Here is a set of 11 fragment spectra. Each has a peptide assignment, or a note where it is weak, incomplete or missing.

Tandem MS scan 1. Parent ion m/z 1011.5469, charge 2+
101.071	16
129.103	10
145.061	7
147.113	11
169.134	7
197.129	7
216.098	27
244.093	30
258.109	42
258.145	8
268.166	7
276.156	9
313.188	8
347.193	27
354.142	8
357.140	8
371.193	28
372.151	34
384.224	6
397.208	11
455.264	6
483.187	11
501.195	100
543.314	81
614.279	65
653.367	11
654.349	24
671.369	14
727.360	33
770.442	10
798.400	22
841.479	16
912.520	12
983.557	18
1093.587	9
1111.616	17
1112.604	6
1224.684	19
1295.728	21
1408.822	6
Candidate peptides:
1. [+57.0215]-DAQELLAIQAAAVQPVAEK, 70%
Neutral mass: 2021.079 Da
Marked peaks: 101.071 -> immonium Q; 129.103 -> y(1)-H2O; 145.061 -> a(1); 147.113 -> y(1); 169.134 -> int PV-CO; 197.129 -> int PV; 216.098 -> a(2); 244.093 -> b(2); 258.109 -> int QE; 258.145 -> y(2)-H2O; 268.166 -> int PVA; 276.156 -> y(2); 313.188 -> int AIQ; 347.193 -> y(3); 354.142 -> b(3)-H2O; 371.193 -> int QEL; 372.151 -> b(3); 384.224 -> int AIQA; 397.208 -> int PVAE; 483.187 -> b(4)-H2O; 501.195 -> b(4); 543.314 -> y(5); 614.279 -> b(5); 653.367 -> y(6)-H2O; 654.349 -> y(6)-NH3; 671.369 -> y(6); 727.360 -> b(6); 770.442 -> y(7); 798.400 -> b(7); 841.479 -> y(8); 912.520 -> y(9); 983.557 -> y(10); 1111.616 -> y(11); 1224.684 -> y(12); 1295.728 -> y(13); 1408.822 -> y(14)

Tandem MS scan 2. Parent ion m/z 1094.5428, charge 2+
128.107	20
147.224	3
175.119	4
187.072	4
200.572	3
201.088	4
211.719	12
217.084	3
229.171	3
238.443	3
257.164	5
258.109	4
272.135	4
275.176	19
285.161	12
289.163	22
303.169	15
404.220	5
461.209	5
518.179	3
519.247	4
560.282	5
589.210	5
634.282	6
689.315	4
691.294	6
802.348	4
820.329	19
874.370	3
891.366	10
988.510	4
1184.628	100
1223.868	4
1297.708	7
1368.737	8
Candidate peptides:
1. [+42.0106]-IFTDDGEAIPVTVVEVGDNR, 90%
Molecular formula: C95H150N24O35
Theoretical neutral mass: 2187.0695 Da
Error: +0.7 ppm
Explained intensity: 86%
Neutral mass: 2187.071 Da
Order taken from the database: I1-F2, P10-V11, T12-V14, G17-D18
Marked peaks: 128.107 -> a(1); 175.119 -> y(1); 187.072 -> int GE; 201.088 -> int EA; 217.084 -> int TD; 258.109 -> int GEA; 272.135 -> y(2)-NH3; 275.176 -> a(2); 285.161 -> b(2)-H2O; 289.163 -> y(2); 303.169 -> b(2); 404.220 -> b(3); 461.209 -> y(4); 519.247 -> b(4); 560.282 -> y(5); 634.282 -> b(5); 689.315 -> y(6); 691.294 -> b(6); 820.329 -> b(7); 891.366 -> b(8); 988.510 -> y(9); 1184.628 -> y(11); 1297.708 -> y(12); 1368.737 -> y(13)

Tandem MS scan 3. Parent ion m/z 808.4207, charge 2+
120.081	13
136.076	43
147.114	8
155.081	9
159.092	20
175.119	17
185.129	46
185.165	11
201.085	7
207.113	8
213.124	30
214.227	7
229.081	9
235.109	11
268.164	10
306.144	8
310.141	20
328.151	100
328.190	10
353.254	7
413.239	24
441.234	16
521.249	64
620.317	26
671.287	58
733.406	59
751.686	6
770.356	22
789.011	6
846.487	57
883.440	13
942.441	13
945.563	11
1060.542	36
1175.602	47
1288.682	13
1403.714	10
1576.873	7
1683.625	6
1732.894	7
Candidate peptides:
1. [+26.0157]-VSDIDDVILVGGMTR, 90%
Theoretical neutral mass: 1614.8287 Da
Error: -1.2 ppm
Explained intensity: 70%
Neutral mass: 1614.827 Da
Order taken from the database: V1-S2, G11-T14
Marked peaks: 175.119 -> y(1); 185.129 -> a(2); 213.124 -> b(2); 310.141 -> b(3)-H2O; 328.151 -> b(3); 413.239 -> a(4); 441.234 -> b(4); 521.249 -> y(5); 620.317 -> y(6); 671.287 -> b(6); 733.406 -> y(7); 770.356 -> b(7); 846.487 -> y(8); 883.440 -> b(8); 945.563 -> y(9); 1175.602 -> y(11); 1288.682 -> y(12); 1403.714 -> y(13)

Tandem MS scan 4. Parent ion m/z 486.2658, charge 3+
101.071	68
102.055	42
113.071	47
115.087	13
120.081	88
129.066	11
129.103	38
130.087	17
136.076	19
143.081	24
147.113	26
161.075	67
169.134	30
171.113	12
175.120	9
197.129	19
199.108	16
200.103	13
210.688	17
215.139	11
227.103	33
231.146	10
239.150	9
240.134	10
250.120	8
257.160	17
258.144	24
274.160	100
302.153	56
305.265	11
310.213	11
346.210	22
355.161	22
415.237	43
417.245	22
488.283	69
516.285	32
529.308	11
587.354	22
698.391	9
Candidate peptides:
1. [+57.0215]-MILTPEQVAAAQK, 70%
Neutral mass: 1455.776 Da
Marked peaks: 101.071 -> immonium Q; 102.055 -> immonium E; 115.087 -> int AA-CO; 129.103 -> y(1)-H2O; 130.087 -> y(1)-NH3; 143.081 -> int AA; 147.113 -> y(1); 161.075 -> a(1); 171.113 -> int VA; 197.129 -> int LT-H2O; 199.108 -> int TP; 200.103 -> int AQ; 215.139 -> int LT; 227.103 -> int PE; 257.160 -> y(2)-H2O; 258.144 -> y(2)-NH3; 274.160 -> a(2); 302.153 -> b(2); 346.210 -> y(3); 355.161 -> int PEQ; 415.237 -> b(3); 417.245 -> y(4); 488.283 -> y(5); 516.285 -> b(4); 587.354 -> y(6); 698.391 -> y(7)-NH3

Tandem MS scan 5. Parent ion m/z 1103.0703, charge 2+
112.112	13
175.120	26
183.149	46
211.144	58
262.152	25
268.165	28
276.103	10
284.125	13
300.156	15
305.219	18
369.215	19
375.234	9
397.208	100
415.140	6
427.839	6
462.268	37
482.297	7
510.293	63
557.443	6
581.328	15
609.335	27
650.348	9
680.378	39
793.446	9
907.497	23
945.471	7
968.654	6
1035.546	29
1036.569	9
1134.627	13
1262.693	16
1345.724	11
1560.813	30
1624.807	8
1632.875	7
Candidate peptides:
1. [+26.0157]-LAGELASQM[+15.9949]QVQNIAFSLSR, 90%
Theoretical neutral mass: 2204.1260 Da
Error: +0.0 ppm
Explained intensity: 90%
Neutral mass: 2204.126 Da
Order taken from the database: L1-A2, S7-M9
Marked peaks: 112.112 -> a(1); 175.120 -> y(1); 183.149 -> a(2); 211.144 -> b(2); 262.152 -> y(2); 268.165 -> b(3); 276.103 -> int QM[+15.9949]; 300.156 -> int GEL; 369.215 -> a(4); 375.234 -> y(3); 397.208 -> b(4); 462.268 -> y(4); 482.297 -> a(5); 510.293 -> b(5); 581.328 -> b(6); 609.335 -> y(5); 650.348 -> b(7)-H2O; 680.378 -> y(6); 793.446 -> y(7); 907.497 -> y(8); 1035.546 -> y(9); 1134.627 -> y(10); 1262.693 -> y(11); 1345.724 -> y(12)-CH4SO; 1560.813 -> y(14)-CH4SO; 1624.807 -> y(14)

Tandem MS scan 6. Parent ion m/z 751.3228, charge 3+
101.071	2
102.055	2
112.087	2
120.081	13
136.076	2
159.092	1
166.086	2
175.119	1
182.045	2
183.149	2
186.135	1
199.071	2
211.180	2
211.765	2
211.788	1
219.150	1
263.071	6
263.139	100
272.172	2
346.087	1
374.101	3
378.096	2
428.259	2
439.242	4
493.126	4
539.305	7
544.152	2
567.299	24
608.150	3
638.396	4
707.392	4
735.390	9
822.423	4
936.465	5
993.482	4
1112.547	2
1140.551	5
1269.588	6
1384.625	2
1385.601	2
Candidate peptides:
1. [+57.0215]-RPQQPASNGFEDM[+15.9949]DDDIPF, 70%
Neutral mass: 2250.947 Da
Marked peaks: 101.071 -> immonium Q; 102.055 -> immonium E; 112.087 -> immonium R-NH3; 120.081 -> immonium F; 166.086 -> y(1); 186.135 -> a(1); 263.071 -> int DM[+15.9949]; 263.139 -> y(2); 346.087 -> int DDD; 378.096 -> int DM[+15.9949]D; 439.242 -> b(3); 493.126 -> int DM[+15.9949]DD; 539.305 -> a(4); 567.299 -> b(4); 707.392 -> a(6); 735.390 -> b(6); 822.423 -> b(7); 936.465 -> b(8); 993.482 -> b(9); 1140.551 -> b(10); 1269.588 -> b(11); 1384.625 -> b(12)

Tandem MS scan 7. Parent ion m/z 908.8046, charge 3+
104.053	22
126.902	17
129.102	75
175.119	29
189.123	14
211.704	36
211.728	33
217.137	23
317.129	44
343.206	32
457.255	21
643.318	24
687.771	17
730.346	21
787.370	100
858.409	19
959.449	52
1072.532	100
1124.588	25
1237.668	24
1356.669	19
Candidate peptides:
1. AGVKPEQVSEVIMGQVLTAGSGQ[+0.9840]NPAR, 65%
2. AGVKPEQVSEVIMGQVLTAGSGQN[+0.9840]PAR, 25%
Same sequence; the site is what is uncertain.
Neutral mass: 2723.392 Da
Marked peaks (best match): 104.053 -> immonium M; 175.119 -> y(1); 317.129 -> int MGQ; 343.206 -> y(3); 457.255 -> y(4); 643.318 -> y(6); 730.346 -> y(7); 787.370 -> y(8); 858.409 -> y(9); 959.449 -> y(10); 1072.532 -> y(11); 1124.588 -> b(11); 1237.668 -> b(12); 1356.669 -> y(14)

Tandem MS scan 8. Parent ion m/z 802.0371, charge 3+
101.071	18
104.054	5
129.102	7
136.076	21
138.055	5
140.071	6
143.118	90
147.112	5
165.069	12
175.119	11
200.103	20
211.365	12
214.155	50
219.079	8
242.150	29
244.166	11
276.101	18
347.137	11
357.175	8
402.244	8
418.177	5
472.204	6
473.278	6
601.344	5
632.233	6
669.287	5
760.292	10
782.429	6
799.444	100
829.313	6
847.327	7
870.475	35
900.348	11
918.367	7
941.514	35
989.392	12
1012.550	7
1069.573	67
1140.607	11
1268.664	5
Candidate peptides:
1. [+57.0215]-LADDC[+57.0215]QSAAM[+15.9949]QAGAAAPTQAGGLR, 70%
Neutral mass: 2403.089 Da
Marked peaks: 101.071 -> immonium Q; 104.054 -> immonium M; 143.118 -> a(1); 175.119 -> y(1); 200.103 -> int QA; 214.155 -> a(2); 219.079 -> int AM[+15.9949]; 242.150 -> b(2); 276.101 -> int M[+15.9949]Q; 347.137 -> int AM[+15.9949]Q; 357.175 -> b(3); 402.244 -> y(4); 418.177 -> int AAM[+15.9949]Q; 472.204 -> b(4); 473.278 -> y(5); 601.344 -> y(6); 632.233 -> b(5); 760.292 -> b(6); 782.429 -> y(8)-NH3; 799.444 -> y(8); 829.313 -> b(7)-H2O; 847.327 -> b(7); 870.475 -> y(9); 900.348 -> b(8)-H2O; 918.367 -> b(8); 941.514 -> y(10); 989.392 -> b(9); 1012.550 -> y(11); 1069.573 -> y(12); 1140.607 -> y(13); 1268.664 -> y(14)

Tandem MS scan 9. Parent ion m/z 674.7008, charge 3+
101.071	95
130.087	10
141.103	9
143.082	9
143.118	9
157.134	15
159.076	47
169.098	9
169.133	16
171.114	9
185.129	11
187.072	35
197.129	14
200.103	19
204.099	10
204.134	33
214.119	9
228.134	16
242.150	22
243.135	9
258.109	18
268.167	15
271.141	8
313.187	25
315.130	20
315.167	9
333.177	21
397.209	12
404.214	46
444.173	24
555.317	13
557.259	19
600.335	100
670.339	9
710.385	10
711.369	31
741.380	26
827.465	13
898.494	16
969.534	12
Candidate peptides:
1. DAQELLAIQAAAVQPVAEK[+57.0215], 40%
2. DAQELLAIQAAAVQPVAE[+57.0215]K, 35%
Same sequence; the site is what is uncertain.
Neutral mass: 2021.081 Da
Marked peaks (best match): 101.071 -> immonium Q; 143.082 -> int AA; 143.118 -> int AV-CO; 157.134 -> int LA-CO; 159.076 -> a(2); 169.133 -> int PV-CO; 171.114 -> int AV; 185.129 -> int LA; 187.072 -> b(2); 197.129 -> int PV; 200.103 -> int AQ; 204.134 -> y(1); 214.119 -> int AAA; 228.134 -> int VQ; 242.150 -> int IQ; 243.135 -> int EL; 258.109 -> int QE; 268.167 -> int PVA; 271.141 -> int QAA; 313.187 -> int AIQ; 315.130 -> b(3); 315.167 -> y(2)-H2O; 333.177 -> y(2); 397.209 -> int PVAE; 404.214 -> y(3); 444.173 -> b(4); 557.259 -> b(5); 600.335 -> y(5); 670.339 -> b(6); 710.385 -> y(6)-H2O; 711.369 -> y(6)-NH3; 741.380 -> b(7); 827.465 -> y(7); 898.494 -> y(8); 969.534 -> y(9)

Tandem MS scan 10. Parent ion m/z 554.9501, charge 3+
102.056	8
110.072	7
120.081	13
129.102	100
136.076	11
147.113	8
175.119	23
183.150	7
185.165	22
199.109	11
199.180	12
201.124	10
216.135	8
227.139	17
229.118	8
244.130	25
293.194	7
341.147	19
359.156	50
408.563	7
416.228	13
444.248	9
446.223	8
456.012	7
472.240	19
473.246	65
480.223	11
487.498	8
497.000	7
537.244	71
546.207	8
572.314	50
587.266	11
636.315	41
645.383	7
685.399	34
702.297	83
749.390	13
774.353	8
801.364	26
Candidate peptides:
1. [+57.0215]-VSDIDDVILVGGM[+15.9949]TR, 75%
Neutral mass: 1661.828 Da
Marked peaks: 129.102 -> a(1); 175.119 -> y(1); 201.124 -> int DI-CO; 216.135 -> a(2); 229.118 -> int DI; 244.130 -> b(2); 341.147 -> b(3)-H2O; 359.156 -> b(3); 416.228 -> y(4)-CH4SO; 444.248 -> a(4); 472.240 -> b(4); 473.246 -> y(5)-CH4SO; 480.223 -> y(4); 537.244 -> y(5); 572.314 -> y(6)-CH4SO; 587.266 -> b(5); 636.315 -> y(6); 685.399 -> y(7)-CH4SO; 702.297 -> b(6); 749.390 -> y(7); 801.364 -> b(7)

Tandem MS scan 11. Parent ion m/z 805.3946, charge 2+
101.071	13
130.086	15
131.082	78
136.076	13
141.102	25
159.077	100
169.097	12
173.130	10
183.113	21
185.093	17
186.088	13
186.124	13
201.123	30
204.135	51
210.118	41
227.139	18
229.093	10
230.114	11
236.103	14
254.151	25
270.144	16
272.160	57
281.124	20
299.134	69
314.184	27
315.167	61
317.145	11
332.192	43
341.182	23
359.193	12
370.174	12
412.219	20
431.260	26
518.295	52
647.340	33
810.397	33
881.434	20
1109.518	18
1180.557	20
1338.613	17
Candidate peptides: unassigned
Neutral mass: 1608.775 Da

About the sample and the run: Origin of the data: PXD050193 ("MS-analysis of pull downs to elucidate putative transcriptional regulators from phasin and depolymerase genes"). The sample was sourced from Cupriavidus necator H16. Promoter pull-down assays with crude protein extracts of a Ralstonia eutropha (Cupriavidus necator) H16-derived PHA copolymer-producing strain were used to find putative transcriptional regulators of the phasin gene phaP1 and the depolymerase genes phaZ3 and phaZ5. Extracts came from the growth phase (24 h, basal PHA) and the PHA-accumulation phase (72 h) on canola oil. Biotinylated promoter DNA on streptavidin magnetic beads pulled down proteins from French-press lysates. Eluates were separated by SDS-PAGE, then in-gel reduced, alkylated and trypsin-digested, and desalted on C18 StageTips. Analysis used a 50 cm C18 nanoLC column on a Q Exactive HF, DDA top10 HCD. Enzyme: trypsin. Instrument of acquisition: Q Exactive HF. Peaks come from MaxQuant's processed lists, in which most multiply charged fragments are given as 1+.